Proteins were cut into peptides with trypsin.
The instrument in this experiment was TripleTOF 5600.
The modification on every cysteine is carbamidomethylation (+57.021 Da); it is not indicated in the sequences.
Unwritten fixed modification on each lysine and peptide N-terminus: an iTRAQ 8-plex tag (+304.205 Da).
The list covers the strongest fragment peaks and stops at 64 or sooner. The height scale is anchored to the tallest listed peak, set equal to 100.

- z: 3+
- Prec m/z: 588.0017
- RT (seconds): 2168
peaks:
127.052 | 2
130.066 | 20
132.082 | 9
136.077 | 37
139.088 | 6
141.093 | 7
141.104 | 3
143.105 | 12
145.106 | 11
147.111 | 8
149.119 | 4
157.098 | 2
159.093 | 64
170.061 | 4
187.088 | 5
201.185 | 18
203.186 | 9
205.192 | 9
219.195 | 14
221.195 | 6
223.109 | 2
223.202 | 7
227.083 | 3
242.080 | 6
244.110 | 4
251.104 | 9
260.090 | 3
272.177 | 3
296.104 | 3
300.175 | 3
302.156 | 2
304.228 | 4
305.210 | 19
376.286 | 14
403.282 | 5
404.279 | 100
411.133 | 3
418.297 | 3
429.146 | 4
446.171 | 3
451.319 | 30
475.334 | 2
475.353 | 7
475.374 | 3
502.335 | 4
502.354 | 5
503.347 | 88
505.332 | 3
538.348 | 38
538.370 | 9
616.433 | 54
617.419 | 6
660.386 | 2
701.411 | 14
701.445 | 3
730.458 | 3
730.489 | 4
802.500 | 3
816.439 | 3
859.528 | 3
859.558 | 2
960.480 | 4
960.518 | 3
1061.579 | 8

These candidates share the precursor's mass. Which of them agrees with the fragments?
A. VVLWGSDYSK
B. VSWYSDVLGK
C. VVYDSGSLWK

Answer: A, VVLWGSDYSK.

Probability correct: 0.99
Fragment assignments:
  404.279 b1
  503.347 b2
  159.093 immonium W
  616.433 b3
  538.348 y2
  136.077 immonium Y
  451.319 y1
  305.210 whole tag
  701.411 y3
  376.286 a1
  251.104 internal YS
  1061.579 b7
  475.353 a2
  960.480 y6
  802.500 b4
  816.439 y4
  859.528 b5